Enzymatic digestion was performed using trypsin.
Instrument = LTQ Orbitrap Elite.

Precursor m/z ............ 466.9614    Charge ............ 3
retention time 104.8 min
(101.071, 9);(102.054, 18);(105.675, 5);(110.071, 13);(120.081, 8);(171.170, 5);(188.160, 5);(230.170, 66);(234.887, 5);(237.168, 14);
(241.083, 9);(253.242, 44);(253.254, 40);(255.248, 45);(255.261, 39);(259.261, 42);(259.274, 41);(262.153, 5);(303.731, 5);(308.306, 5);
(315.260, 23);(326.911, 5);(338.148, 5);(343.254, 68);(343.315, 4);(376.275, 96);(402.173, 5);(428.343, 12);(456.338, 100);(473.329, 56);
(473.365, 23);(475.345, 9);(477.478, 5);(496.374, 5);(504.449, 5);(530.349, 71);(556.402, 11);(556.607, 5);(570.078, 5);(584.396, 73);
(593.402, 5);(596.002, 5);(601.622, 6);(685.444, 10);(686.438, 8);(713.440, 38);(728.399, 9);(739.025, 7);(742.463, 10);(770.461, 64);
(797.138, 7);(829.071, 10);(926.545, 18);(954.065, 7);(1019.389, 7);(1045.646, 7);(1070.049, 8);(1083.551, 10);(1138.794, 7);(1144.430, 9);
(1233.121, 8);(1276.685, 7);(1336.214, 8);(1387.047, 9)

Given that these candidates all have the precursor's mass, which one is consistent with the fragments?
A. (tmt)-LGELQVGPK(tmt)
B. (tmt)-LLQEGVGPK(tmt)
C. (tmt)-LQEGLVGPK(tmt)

B = (tmt)-LLQEGVGPK(tmt).

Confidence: confident
Peak labels: 101.071 (imm. Q) | 102.054 (imm. E) | 230.170 (whole tag) | 237.168 (y2^2) | 315.260 (a1) | 343.254 (b1) | 376.275 (y1) | 428.343 (a2) | 456.338 (b2) | 473.329 (y2) | 530.349 (y3) | 556.402 (a3) | 584.396 (b3) | 685.444 (a4) | 686.438 (y5) | 713.440 (b4) | 742.463 (a5) | 770.461 (b5) | 926.545 (b7)